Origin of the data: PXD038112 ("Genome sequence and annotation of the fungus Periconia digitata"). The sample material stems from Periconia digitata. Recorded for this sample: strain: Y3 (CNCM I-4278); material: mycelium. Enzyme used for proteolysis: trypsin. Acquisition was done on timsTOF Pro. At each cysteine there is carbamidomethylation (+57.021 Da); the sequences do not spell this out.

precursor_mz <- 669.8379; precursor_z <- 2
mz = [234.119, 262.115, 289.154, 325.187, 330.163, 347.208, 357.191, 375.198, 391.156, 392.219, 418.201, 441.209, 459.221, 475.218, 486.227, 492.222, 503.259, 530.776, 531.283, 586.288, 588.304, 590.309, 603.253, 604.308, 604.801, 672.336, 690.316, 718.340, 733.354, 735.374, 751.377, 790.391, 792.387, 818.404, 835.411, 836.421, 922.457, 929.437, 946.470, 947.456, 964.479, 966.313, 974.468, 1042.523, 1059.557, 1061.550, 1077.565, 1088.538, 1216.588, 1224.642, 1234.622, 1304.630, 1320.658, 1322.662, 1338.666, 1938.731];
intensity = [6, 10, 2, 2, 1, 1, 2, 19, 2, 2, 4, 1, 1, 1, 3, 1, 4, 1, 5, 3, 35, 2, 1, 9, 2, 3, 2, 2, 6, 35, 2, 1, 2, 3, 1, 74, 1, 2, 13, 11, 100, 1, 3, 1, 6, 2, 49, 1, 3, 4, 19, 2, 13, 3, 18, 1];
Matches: {"NFIQTFGLENR": "99%"}
Elemental formula: C60H91N17O18 | Calculated mass: 1337.6728 Da | Precursor mass error: -8.6 ppm | Share of listed intensity explained: 84% | Bonds covered: 8 of 10 | Organism: Periconia digitata | Observed mass: 1337.661 Da
Marked peaks: 418.201 y3, 531.283 y4, 588.304 y5, 735.374 y6, 836.421 y7, 964.479 y8, 1077.565 y9, 1224.642 y10, 262.115 b2, 375.198 b3, 503.259 b4, 604.308 b5, 751.377 b6, 718.340 y6-17, 818.404 y7-18, 946.470 y8-18, 947.456 y8-17, 1059.557 y9-18, 530.776 y9-17^2, 357.191 b3-18, 486.227 b4-17, 586.288 b5-18, 733.354 b6-18, 790.391 b7-18, 234.119 a2, 347.208 a3, 1338.666 parent